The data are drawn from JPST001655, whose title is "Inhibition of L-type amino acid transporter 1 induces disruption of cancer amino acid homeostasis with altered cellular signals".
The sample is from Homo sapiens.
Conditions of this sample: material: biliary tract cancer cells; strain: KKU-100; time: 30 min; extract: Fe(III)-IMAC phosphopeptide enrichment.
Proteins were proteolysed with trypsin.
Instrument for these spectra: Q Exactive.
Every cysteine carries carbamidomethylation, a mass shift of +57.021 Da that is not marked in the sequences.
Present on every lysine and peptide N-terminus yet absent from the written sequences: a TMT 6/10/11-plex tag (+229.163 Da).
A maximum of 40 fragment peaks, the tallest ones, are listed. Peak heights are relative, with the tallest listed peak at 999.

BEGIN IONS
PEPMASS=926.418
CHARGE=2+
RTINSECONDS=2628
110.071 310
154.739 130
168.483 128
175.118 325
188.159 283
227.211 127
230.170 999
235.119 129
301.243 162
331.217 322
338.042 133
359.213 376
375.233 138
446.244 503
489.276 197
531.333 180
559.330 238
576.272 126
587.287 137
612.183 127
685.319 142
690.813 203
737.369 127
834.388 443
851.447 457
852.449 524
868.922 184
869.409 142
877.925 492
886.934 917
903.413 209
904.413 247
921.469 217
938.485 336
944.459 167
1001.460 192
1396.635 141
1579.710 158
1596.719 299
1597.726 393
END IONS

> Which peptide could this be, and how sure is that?
ESLCDS[Phospho]PHQNLSR
Estimated probability: 99%
Alternative assignments: -

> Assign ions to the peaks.
110.071 -> Imm-H, 175.118 -> y1, 230.170 -> whole tag, 331.217 -> a1, 359.213 -> b1, 375.233 -> y3, 446.244 -> b2, 489.276 -> y4, 531.333 -> a3, 559.330 -> b3, 737.369 -> y6-NH3, 834.388 -> b5, 851.447 -> y7, 903.413 -> b6-H3PO4

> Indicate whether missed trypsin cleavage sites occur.
No site was missed.